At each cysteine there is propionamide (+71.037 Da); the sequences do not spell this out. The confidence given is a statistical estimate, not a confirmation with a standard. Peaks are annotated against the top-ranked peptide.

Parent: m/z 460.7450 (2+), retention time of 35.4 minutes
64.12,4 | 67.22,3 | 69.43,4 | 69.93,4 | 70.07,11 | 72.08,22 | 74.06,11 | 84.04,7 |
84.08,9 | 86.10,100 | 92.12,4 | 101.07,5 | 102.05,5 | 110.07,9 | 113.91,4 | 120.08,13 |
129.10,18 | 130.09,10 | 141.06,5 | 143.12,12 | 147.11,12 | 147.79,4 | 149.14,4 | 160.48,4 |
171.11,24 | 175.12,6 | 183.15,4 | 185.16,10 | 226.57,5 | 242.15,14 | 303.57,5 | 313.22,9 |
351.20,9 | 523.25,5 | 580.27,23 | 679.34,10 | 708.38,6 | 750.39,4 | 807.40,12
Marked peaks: 72.08 [Imm-V]; 84.08 [Imm-K-NH3]; 86.10 [Imm-L/I]; 120.08 [Imm-F]; 129.10 [y1-H2O]; 130.09 [y1-NH3]; 143.12 [a2]; 147.11 [y1]; 171.11 [b2]; 242.15 [b3]; 351.20 [y3]; 523.25 [y5]; 580.27 [y6]; 679.34 [y7]; 807.40 [y9]
Rank 1: LGAVGGN(+0.98)GFK (95%)
Theoretical neutral mass: 919.4763 Da | Bond coverage: 7 of 9 | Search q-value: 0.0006 | Species: Bos taurus | Neutral mass: 919.475 Da | Residues the ladder does not order: G6-N7, G8-F9

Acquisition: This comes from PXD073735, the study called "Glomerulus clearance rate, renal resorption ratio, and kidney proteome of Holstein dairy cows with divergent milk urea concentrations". Organism(s): Bos taurus. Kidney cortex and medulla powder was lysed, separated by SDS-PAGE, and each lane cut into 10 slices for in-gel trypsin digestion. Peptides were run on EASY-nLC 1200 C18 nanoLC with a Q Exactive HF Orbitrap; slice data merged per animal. Experimental condition: strain: German Holstein; material: kidney cortex and medulla; medium: total mixed ration, 15% crude protein. Peptides were produced with trypsin as the protease. Spectra were acquired on Q Exactive HF.